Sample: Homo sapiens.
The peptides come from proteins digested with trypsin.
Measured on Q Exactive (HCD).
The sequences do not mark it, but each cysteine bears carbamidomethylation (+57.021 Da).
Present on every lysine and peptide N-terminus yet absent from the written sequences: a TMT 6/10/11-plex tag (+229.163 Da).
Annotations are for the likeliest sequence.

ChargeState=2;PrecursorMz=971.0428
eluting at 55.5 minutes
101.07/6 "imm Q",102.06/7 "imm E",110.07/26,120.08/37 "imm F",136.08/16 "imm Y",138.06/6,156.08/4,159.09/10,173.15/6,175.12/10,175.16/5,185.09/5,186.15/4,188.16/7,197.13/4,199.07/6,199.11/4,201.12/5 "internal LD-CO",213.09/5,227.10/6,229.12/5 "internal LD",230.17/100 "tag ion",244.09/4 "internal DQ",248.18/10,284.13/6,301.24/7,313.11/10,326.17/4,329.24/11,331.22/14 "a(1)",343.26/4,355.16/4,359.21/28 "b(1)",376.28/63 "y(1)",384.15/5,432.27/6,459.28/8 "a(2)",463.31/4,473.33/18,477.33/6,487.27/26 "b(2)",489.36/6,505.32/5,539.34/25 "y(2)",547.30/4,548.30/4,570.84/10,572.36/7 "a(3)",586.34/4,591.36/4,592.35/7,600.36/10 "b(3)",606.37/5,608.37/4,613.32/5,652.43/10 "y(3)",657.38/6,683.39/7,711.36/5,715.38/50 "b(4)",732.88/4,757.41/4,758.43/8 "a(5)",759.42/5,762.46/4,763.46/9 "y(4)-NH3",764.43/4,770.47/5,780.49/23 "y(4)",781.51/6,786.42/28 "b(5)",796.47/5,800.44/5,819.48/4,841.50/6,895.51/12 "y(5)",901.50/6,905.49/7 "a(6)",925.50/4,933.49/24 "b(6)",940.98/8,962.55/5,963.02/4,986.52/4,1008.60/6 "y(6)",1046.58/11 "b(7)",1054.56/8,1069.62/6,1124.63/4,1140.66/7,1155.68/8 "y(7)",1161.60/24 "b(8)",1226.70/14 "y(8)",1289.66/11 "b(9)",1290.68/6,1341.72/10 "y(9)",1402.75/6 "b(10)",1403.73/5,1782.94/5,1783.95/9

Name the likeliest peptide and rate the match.
EQLDAFIDQLYK, probability 0.99